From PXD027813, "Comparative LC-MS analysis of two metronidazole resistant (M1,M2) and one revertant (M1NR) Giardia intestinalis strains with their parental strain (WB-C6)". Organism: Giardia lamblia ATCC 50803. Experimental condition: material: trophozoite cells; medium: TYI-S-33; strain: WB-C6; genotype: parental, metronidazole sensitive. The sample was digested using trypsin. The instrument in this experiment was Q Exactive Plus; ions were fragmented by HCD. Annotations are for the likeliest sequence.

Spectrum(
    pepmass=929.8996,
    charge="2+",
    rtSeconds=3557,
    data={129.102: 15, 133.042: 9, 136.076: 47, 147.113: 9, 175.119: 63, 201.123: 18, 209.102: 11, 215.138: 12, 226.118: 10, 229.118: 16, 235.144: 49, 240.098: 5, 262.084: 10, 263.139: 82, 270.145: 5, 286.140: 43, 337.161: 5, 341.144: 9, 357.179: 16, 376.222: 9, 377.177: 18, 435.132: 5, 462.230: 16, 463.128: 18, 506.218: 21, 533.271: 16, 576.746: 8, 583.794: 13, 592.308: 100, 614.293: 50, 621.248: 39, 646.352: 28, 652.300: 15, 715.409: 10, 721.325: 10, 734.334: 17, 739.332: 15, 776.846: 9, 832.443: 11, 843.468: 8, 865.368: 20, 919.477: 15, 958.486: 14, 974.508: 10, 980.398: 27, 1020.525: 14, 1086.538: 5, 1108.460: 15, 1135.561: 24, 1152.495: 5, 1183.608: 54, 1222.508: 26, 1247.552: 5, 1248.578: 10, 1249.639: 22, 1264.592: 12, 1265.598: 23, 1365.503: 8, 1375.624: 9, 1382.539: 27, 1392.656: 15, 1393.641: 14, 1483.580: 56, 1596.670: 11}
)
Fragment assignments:
m/z 175.119: y1
m/z 377.177: y3
m/z 506.218: y4
m/z 621.248: y5
m/z 734.334: y6
m/z 865.368: y7
m/z 980.398: y8
m/z 1108.460: y9
m/z 1222.508: y10
m/z 1382.539: y11
m/z 1483.580: y12
m/z 1596.670: y13
m/z 263.139: b2
m/z 376.222: b3
m/z 1365.503: y11-NH3
m/z 235.144: a2
m/z 201.123: int. ID-CO
m/z 215.138: int. IT
m/z 229.118: int. ID
m/z 262.084: int. TC[Carbamidomethyl]
m/z 133.042: imm(C(cam))
m/z 136.076: imm(Y)
Matches:
#1 VYITC[Carbamidomethyl]NQDMIDESDR: confident, 99%
Chemical formula: C75H119N21O30S2
Theoretical neutral mass: 1857.7873 Da
Error: -1.4 ppm
Intensity explained: 46%
From protein: Uncharacterized protein (GL50803_0013467, A8B731)
Species: Giardia intestinalis